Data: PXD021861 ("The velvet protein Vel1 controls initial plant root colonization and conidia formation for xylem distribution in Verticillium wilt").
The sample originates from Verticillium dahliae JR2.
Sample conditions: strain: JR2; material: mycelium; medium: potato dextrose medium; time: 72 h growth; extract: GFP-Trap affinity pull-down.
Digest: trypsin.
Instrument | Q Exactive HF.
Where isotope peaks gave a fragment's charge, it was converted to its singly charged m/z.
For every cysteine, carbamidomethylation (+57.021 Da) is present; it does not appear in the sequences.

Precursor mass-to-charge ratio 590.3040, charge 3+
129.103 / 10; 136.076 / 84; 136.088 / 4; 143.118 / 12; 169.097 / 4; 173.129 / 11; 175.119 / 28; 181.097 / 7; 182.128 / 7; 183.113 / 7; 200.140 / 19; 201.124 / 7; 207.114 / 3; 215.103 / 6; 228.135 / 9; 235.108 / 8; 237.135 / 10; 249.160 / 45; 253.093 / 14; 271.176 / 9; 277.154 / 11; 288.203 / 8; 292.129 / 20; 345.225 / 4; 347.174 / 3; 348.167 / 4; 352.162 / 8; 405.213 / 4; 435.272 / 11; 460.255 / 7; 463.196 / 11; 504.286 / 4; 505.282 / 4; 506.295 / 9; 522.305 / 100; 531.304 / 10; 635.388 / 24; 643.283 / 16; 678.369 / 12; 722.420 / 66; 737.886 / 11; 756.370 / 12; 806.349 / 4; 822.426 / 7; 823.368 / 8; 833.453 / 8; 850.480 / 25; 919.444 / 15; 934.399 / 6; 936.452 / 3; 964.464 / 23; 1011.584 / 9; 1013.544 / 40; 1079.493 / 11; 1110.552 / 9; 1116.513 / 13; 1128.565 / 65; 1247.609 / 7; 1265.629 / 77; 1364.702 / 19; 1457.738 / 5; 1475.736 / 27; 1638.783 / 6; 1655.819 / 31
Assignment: IYQVHDYQSISFLR
Certainty: 99%
Modifications: none
Elemental formula: C82H121N21O23
Theoretical neutral mass: 1767.8944 Da
Precursor mass error: -2.4 ppm
Source protein: Phosphatidylinositol transfer protein SFH5 (BJF96_g8047, A0A2J8BV69)
Neutral mass: 1767.890 Da
Order not fixed by the main ion series: none
Identified fragments: {"522.305": "y4", "136.076": "Y immonium", "1265.629": "y10", "722.420": "y6", "1128.565": "y9", "249.160": "a2", "1013.544": "y8", "1655.819": "y13", "175.119": "y1", "1475.736": "y12-NH3", "850.480": "y7", "635.388": "y5", "292.129": "int YQ", "1364.702": "y11", "200.140": "int QV-CO", "253.093": "int HD", "1116.513": "b9-H2O", "756.370": "b6", "277.154": "b2", "435.272": "y3", "173.129": "int SI-CO", "237.135": "int VH", "228.135": "int QV", "271.176": "y2-NH3", "1110.552": "y9-H2O", "352.162": "int VHD", "833.453": "y7-NH3", "235.108": "int SF", "288.203": "y2", "201.124": "int SI", "183.113": "int SI-H2O", "1247.609": "b10", "1638.783": "y13-NH3", "405.213": "b3", "505.282": "y4-NH3", "504.286": "b4", "207.114": "int SF-CO"}